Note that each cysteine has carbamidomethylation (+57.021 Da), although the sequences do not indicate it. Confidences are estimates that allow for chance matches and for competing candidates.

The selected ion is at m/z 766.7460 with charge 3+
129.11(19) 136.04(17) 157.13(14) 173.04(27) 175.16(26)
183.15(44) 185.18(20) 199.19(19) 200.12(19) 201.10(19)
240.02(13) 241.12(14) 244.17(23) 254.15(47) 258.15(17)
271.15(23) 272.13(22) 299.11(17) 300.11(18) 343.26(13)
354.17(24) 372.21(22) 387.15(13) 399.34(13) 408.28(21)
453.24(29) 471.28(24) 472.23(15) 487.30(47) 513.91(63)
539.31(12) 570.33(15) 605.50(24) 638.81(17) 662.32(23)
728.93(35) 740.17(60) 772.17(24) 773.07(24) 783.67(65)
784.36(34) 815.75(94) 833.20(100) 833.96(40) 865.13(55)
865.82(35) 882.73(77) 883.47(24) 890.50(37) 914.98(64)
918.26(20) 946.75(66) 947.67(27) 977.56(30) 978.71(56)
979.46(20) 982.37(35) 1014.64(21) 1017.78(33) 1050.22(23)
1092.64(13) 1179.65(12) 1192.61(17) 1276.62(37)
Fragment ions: 175.16 y(1) +R | 487.30 y(5) | 408.28 y(8)^2 +RGD | 772.17 y(15)^2 | 815.75 y(16)^2 +S | 865.13 y(17)^2 +V | 914.98 y(18)^2 +V | 978.71 y(20)^2 +GA | 201.10 b(2) +VT | 343.26 b(4) +AA | 471.28 b(6) +GA | 570.33 b(7) +V | 157.13 y(1)-H2O | 183.15 b(2)-H2O | 254.15 b(3)-H2O | 453.24 b(6)-H2O | 173.04 a(2) | 372.21 a(5) | 244.17 a(3) or y(5)^2
First choice: VTAAGAVVSGVIPM(+15.99)VDRGDIAAGR
P(correct): 0.90
Elemental formula: C97H168N30O32S | Calculated mass: 2297.2162 Da | Matched intensity: 34% | Cleavages seen: 9 of 23 | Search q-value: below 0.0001 | From protein: Orotate phosphoribosyltransferase (pyrE, I7GB03) | Species: Mycolicibacterium smegmatis | Measured neutral mass: 2297.216 Da | Residues whose order the peaks leave open: V1-T2, G5-A6, G10-D16, R17-D19, I20-G23

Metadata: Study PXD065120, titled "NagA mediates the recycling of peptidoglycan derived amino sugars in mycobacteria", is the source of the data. Sample from Mycolicibacterium smegmatis. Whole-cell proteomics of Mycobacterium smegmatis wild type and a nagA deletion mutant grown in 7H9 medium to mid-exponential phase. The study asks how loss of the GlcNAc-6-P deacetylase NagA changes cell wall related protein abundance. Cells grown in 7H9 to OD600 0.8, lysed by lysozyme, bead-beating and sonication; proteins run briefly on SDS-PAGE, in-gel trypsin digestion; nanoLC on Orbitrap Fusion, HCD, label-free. Conditions of this sample: material: whole cells; medium: Middlebrook 7H9; time: mid-exponential phase (OD600 0.8); genotype: nagA deletion mutant. Proteins were digested with trypsin. What were the spectra measured on? Orbitrap Fusion. Fragment masses are of low resolution, good to about 0.5 m/z.